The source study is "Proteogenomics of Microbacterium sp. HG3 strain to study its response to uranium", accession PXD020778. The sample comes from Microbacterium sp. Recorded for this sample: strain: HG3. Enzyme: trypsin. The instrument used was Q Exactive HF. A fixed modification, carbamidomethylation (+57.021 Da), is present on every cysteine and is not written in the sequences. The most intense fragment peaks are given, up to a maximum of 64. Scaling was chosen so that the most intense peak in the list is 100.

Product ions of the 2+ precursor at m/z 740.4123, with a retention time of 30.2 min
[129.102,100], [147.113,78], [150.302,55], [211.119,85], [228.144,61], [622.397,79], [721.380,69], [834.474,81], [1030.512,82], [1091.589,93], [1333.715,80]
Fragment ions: [(147.113, "y1"), (228.144, "b2"), (622.397, "b6"), (834.474, "b8"), (1091.589, "b11"), (1333.715, "b13"), (129.102, "y1-H2O"), (211.119, "b2-NH3")]
Putative IDs:
#1 ARPVVVPN[Deamidated]GAELEK: good
Theoretical neutral mass: 1478.8093 Da
Error: +0.5 ppm
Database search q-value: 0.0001
Measured neutral mass: 1478.810 Da
Order not fixed by the main ion series: A1-R2, P3-V6, P7-N8, G9-E11, L12-E13